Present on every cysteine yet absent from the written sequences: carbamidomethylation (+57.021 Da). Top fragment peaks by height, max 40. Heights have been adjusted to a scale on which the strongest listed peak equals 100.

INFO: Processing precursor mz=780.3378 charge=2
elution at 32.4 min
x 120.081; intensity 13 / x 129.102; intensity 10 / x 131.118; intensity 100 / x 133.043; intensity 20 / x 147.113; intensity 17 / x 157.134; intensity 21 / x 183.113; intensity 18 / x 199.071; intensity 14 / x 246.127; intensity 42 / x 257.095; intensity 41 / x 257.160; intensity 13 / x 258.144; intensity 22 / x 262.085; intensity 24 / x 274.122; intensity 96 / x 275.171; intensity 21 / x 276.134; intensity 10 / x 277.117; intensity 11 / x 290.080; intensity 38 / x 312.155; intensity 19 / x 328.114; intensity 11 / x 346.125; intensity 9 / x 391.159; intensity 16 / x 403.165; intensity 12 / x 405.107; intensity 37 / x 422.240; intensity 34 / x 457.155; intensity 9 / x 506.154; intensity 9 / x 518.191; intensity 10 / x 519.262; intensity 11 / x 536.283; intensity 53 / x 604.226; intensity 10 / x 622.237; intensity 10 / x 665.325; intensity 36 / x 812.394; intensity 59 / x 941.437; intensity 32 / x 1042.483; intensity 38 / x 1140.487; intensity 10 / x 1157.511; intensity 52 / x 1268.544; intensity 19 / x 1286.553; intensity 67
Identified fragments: 120.081 F immonium | 129.102 y1-H2O | 133.043 C(cam) immonium | 147.113 y1 | 246.127 a2 | 257.160 y2-H2O | 258.144 y2-NH3 | 262.085 CE-CO internal | 274.122 b2 | 275.171 y2 | 276.134 FQ internal | 277.117 EF internal | 290.080 CE internal | 328.114 EDT-H2O internal | 346.125 EDT internal | 391.159 FEN internal | 403.165 b3 | 405.107 CED internal | 422.240 y3 | 506.154 CEDT internal | 518.191 b4 | 536.283 y4 | 665.325 y5 | 812.394 y6 | 941.437 y7 | 1042.483 y8 | 1140.487 y9-NH3 | 1157.511 y9 | 1268.544 y10-H2O | 1286.553 y10
Proposed peptides:
1. LCEDTEFENFQK - 0.99
Modified residues: only the fixed ones
Chemical formula: C67H98N16O25S
Precursor error: +0.0 ppm
Bonds covered: 10 of 11
Order taken from the database: L1-C2

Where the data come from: The sample: run type: standard. Fragmentation was carried out by HCD. These are synthetic peptides, not a digest.